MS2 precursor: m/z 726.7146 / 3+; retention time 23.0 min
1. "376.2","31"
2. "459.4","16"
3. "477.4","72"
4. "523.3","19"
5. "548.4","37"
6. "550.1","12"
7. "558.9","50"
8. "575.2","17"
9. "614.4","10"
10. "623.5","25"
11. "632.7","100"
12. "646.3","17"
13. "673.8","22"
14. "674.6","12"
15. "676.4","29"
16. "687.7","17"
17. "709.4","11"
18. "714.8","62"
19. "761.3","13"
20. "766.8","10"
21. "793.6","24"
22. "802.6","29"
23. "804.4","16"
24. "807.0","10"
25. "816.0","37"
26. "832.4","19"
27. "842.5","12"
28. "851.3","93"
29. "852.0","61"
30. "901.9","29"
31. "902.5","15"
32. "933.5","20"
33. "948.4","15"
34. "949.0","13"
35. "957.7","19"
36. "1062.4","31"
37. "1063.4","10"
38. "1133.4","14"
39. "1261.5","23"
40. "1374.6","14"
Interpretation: YTPNVADATEAQIQQATK[TMT6plex]
Estimated confidence: firm
Not ruled out: none found
Chemical formula: C91[13C]4H153N24[15N]O33
Calculated mass: 2177.1167 Da
Mass error: +2.4 ppm
Explained intensity: 74%
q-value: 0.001
Order not fixed by the main ion series: Y1-T2, P3-N4
Fragment annotation:
y1: 376.2
y6²⁺ or y2-H2O: 459.4
y2: 477.4
y3: 548.4
b5: 575.2
y9-H2O²⁺: 614.4
y9²⁺: 623.5
b6: 646.3
y10²⁺: 673.8
y4: 676.4
b13²⁺: 687.7
y11²⁺: 709.4
b7: 761.3
y12²⁺: 766.8
y13-H2O²⁺: 793.6
y13²⁺: 802.6
y5: 804.4
b15-H2O²⁺: 807.0
b15²⁺: 816.0
b8: 832.4
b16-H2O²⁺: 842.5
b16²⁺: 851.3
y14²⁺: 852.0
b17²⁺: 901.9
b9: 933.5
y16-NH3²⁺ or y16-H2O²⁺: 949.0
y16²⁺: 957.7
b10: 1062.4
b10 iso1: 1063.4
b11: 1133.4
b12: 1261.5
b13: 1374.6

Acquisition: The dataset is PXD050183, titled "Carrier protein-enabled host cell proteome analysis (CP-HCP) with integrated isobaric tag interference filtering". Sampled organism(s): Escherichia coli. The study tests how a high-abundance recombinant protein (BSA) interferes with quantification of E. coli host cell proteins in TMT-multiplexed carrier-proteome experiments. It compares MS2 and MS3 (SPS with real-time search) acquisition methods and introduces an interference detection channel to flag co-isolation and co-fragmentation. Sample conditions: strain: DH5-alpha; material: cell lysate digest; medium: LB broth. Peptides were generated by digestion with trypsin. Precursors were fragmented using CID; instrument: Orbitrap Fusion. The fragment scans are low resolution (about ±0.5 m/z).